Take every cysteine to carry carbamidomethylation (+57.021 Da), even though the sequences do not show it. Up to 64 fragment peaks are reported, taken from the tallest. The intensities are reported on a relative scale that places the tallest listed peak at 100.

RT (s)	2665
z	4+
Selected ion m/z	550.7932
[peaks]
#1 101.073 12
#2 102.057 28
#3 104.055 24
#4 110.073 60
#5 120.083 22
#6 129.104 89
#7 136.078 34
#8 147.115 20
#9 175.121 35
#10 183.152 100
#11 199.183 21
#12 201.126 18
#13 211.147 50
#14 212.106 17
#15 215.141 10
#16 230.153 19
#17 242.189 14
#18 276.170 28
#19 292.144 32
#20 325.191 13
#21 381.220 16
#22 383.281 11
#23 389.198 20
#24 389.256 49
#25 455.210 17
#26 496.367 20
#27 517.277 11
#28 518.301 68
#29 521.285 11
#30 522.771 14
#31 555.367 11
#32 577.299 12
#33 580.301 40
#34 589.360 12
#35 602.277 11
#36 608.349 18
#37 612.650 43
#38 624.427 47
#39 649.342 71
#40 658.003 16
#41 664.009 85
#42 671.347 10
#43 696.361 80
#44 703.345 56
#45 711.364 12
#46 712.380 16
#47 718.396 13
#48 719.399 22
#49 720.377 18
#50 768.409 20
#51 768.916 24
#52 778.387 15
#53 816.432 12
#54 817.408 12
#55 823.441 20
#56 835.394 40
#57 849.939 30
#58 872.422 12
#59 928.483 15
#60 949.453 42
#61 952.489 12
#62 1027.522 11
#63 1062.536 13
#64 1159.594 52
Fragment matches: 175.121 = y1 +R | 276.170 = y2 +T | 389.256 = y3 +I | 518.301 = y4 +E | 649.342 = y5 +M | 778.387 = y6 +E | 949.453 = y8 +NG | 1062.536 = y9 +L | 1159.594 = y10 +P | 580.301 = y10²⁺ | 768.409 = y13²⁺ +FTK | 849.939 = y14²⁺ +Y | 612.650 = y15³⁺ +H | 664.009 = y17³⁺ +PG | 696.361 = y18³⁺ +P | 211.147 = b2 +LP | 521.285 = b9²⁺ | 522.771 = y9-H2O²⁺ | 183.152 = a2 | 215.141 = internal-IT | 230.153 = internal-TK | 292.144 = internal-PGH | 325.191 = internal-PLN | 389.198 = internal-PPGH | 455.210 = internal-PGHY | 602.277 = internal-PGHYF | 102.057 = imm(E) | 104.055 = imm(M) | 110.073 = imm(H) | 120.083 = imm(F) | 136.078 = imm(Y) | 768.916 = y13²⁺ M+1
Top hit: LPPGHYFTKPLNGEMEITR
Conf.: confident, 99%
Chemical formula: C100H154N26O28S | Precursor error: +13.2 ppm | Explained intensity: 64% | Bonds covered: 14 of 18 | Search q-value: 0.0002 | Protein match: asparagine synthase (glutamine-hydrolyzing) (asnB, A0AAW9JPU1) | Location: 204-222 | Observed mass: 2199.144 Da | Order not fixed by the main ion series: P3-G4, F7-K9, N12-G13

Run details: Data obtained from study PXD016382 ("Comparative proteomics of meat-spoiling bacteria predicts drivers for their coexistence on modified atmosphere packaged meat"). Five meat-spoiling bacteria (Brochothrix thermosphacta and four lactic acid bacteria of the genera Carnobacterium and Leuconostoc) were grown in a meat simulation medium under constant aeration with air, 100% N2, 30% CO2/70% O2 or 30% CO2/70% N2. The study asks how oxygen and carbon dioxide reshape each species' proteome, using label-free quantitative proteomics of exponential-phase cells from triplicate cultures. Digest: trypsin. Peptides were fragmented with HCD and the spectra were recorded on Q Exactive HF-X.